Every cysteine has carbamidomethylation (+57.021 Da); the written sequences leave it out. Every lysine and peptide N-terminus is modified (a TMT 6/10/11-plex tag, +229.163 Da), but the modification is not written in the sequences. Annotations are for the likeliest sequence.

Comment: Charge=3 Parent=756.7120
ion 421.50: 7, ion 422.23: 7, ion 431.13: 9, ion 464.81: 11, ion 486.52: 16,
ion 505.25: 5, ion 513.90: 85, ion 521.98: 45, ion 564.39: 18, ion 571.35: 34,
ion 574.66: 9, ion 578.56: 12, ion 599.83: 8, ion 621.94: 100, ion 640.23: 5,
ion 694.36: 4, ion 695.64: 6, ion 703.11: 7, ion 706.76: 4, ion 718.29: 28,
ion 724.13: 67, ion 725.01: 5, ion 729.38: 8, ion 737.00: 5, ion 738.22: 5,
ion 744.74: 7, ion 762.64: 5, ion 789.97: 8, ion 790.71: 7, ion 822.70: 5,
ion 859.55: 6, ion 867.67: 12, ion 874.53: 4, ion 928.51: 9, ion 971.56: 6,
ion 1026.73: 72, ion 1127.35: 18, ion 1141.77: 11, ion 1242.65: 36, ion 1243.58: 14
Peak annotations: y3 = 431.13, y4 = 578.56, y8 = 1026.73, y8^2 = 513.90, y9 = 1127.35, y9^2 = 564.39, b5 = 729.38, b7 = 971.56, b7^2 = 486.52, b8^2 = 521.98, b9 = 1141.77, b10 = 1242.65, b10^2 = 621.94, y8-98 = 928.51, y8-98^2 = 464.81, b3 or b9^2 = 571.35, prec-98^3 = 724.13, b10 M+1 = 1243.58
Interpretation: VNQSALEAVTPS[Phospho]PSFQQR, 80% / VNQSALEAVTPSPS[Phospho]FQQR, 15%
Localization is not certain.
Precursor neutral mass: 2267.114 Da

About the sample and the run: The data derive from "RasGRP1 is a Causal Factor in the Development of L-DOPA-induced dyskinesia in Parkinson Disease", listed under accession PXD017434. Material from Mus musculus was analysed. The sample: material: striatum; treatment: L-DOPA; extract: phosphopeptide enrichment (Fe-NTA). Digest: trypsin. Setup: Orbitrap Fusion, CID. Fragments were measured at unit resolution, so match them within 0.5 m/z.